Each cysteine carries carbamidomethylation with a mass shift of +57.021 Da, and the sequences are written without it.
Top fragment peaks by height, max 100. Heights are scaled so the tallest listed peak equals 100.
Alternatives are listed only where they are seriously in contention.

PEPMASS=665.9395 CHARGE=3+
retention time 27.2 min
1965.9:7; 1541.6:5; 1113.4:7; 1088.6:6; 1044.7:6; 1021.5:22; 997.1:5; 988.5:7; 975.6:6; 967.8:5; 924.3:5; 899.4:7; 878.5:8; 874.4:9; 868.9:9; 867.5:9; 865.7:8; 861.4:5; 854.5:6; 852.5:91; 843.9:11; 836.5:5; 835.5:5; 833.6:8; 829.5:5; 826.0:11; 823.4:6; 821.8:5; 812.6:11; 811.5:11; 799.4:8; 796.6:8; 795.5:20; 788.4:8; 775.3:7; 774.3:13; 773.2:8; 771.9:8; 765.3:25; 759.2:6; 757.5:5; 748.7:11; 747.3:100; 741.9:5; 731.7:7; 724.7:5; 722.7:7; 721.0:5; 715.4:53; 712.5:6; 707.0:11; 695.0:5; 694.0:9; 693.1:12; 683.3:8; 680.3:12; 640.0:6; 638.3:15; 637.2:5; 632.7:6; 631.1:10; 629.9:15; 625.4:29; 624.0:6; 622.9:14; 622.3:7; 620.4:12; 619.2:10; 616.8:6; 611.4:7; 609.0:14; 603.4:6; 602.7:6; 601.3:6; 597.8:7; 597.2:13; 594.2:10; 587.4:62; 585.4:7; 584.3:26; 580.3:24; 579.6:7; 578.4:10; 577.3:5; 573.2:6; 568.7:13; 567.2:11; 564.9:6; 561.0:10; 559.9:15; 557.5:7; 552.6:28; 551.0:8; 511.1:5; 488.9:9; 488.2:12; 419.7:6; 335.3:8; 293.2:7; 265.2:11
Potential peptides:
1. YENCPKDNPMYYCNK (prob. 99%)
Mods: only the fixed ones
Monoisotopic mass: 1994.7961 Da
Precursor mass error: +0.3 ppm
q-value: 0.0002
Protein's organism: Homo sapiens
Order not fixed by the main ion series: Y1-E2, P5-K6, D7-N8, C13-K15
Matched peaks: 265.2 -> a2, 293.2 -> b2, 488.2 -> y7++, 551.0 -> b9-H2O++, 559.9 -> b9++, 567.2 -> b4, 568.7 -> y13+++, 584.3 -> y4, 585.4 -> y4 isotope, 602.7 -> y9++, 625.4 -> b10++, 707.0 -> b11++, 715.4 -> y11++, 747.3 -> y5, 774.3 -> b6-H2O, 788.4 -> b12++, 795.5 -> y12++, 852.5 -> y13++, 861.4 -> y6-NH3, 878.5 -> y6, 975.6 -> y7, 1021.5 -> b8

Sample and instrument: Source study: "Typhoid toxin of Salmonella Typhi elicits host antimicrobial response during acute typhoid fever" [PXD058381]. The sample under study is from Homo sapiens. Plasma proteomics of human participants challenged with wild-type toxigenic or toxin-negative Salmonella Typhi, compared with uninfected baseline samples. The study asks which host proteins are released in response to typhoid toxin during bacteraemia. Sample details: material: blood plasma, immunodepleted of 14 abundant proteins. Proteins were digested with trypsin. Spectra from LTQ Orbitrap Elite, fragmentation method CID. Low-resolution MS/MS; allow 0.5 m/z on fragment masses.